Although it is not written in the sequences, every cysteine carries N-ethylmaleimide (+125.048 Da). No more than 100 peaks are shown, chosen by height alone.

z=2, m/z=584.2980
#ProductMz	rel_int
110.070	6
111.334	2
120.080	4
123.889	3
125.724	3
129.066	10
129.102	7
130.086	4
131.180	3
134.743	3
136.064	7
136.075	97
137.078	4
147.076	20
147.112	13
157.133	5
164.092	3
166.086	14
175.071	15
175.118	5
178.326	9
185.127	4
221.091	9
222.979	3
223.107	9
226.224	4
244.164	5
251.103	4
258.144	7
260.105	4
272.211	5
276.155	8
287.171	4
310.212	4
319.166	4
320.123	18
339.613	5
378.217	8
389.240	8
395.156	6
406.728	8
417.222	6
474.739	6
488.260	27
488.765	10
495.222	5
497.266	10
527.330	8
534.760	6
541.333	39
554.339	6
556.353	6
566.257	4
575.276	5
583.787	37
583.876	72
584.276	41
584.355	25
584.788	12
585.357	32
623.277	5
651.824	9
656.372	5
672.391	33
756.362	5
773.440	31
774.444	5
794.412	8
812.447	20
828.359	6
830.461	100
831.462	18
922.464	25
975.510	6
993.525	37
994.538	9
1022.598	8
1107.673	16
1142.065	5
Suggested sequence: SSYGTSPVIEK
Conf.: confident, 99%
Also possible: none in contention
Mods: none
Calculated mass: 1166.5819 Da
Error: -0.4 ppm
Intensity explained: 51%
Bonds covered: 7 of 10
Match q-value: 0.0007
Observed mass: 1166.581 Da
Termini: one end was not made by the enzyme
Residues whose order the peaks leave open: S6-V8
Fragment assignments:
ion	m/z
y1-18	129.102
y1-17	130.086
imm Y	136.075
imm Y 13C	137.078
a2	147.076
y1	147.112
b2	175.071
int YG	221.091
int SY-28	223.107
int SY	251.103
y2-18	258.144
y2	276.155
int PVI	310.212
b3-18	320.123
y7-18^2	378.217
y3	389.240
b4	395.156
y8-18^2	406.728
y9-18^2	488.260
y9-18^2 13C	488.765
y9^2	497.266
y6	672.391
y7	773.440
y7 13C	774.444
y8-18	812.447
y8	830.461
y8 13C	831.462
y9-18	975.510
y9	993.525

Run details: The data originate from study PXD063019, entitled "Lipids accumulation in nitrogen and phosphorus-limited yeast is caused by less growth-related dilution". Species in the dataset: Yarrowia lipolytica and Rhodotorula toruloides. Conditions of this sample: strain: IFO0880; material: cells; method: label-free data-dependent acquisition, Orbitrap Fusion Lumos. Digestion was done with trypsin. How were the ions fragmented? By HCD.